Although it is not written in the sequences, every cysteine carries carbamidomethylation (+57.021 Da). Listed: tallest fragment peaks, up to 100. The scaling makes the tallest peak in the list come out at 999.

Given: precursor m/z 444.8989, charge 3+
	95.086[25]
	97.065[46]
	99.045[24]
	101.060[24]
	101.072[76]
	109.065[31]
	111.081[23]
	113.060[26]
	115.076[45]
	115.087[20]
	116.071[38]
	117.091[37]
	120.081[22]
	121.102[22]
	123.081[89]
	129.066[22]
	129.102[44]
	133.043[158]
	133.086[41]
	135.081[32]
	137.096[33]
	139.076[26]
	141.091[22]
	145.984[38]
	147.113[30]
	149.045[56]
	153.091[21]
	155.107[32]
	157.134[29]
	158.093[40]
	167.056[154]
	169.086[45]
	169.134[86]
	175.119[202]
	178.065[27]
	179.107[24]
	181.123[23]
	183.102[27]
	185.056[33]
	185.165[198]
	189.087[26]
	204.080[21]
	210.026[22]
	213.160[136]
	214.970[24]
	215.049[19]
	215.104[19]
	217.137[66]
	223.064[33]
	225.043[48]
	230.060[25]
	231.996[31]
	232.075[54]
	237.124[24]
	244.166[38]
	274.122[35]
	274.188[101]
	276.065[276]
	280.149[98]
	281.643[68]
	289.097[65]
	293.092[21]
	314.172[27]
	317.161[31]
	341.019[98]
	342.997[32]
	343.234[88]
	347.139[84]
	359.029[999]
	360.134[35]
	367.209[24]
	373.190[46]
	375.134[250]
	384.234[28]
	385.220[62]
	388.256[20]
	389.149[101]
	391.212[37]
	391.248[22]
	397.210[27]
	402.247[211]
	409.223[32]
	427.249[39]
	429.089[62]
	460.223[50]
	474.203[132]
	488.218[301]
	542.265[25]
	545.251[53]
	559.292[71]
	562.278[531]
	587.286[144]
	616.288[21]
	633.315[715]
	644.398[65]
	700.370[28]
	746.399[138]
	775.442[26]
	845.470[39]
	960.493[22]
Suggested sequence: VICDVLACQVR
Posterior probability: 99%
Could also be: -
Modified residues: only the fixed ones; Share of listed intensity explained: 48%; Bonds covered: 9 of 10; From protein: Putative agmatinase 2 (speB, A0A0S4KUT0); Location: 362-372
Peak identities:
imm. Q 101.072
imm. C(cam) 133.043
y1-NH3 158.093
y1 175.119
a2 185.165
b2 213.160
y2 274.188
y4²⁺ 281.643
y5²⁺ 317.161
internal ACQ 360.134
b3 373.190
internal CDV 375.134
y3-H2O 384.234
y3-NH3 385.220
internal ICD 389.149
y3 402.247
a4 460.223
b4 488.218
y4-NH3 545.251
a5 559.292
y4 562.278
b5 587.286
y5-NH3 616.288
y5 633.315
b6 700.370
y6 746.399
y7 845.470
y8 960.493

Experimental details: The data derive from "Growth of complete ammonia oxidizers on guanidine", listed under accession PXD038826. The sample was obtained from Candidatus Nitrospira inopinata. Proteins were cut into peptides with trypsin. MS/MS on Q Exactive HF, fragmentation by HCD.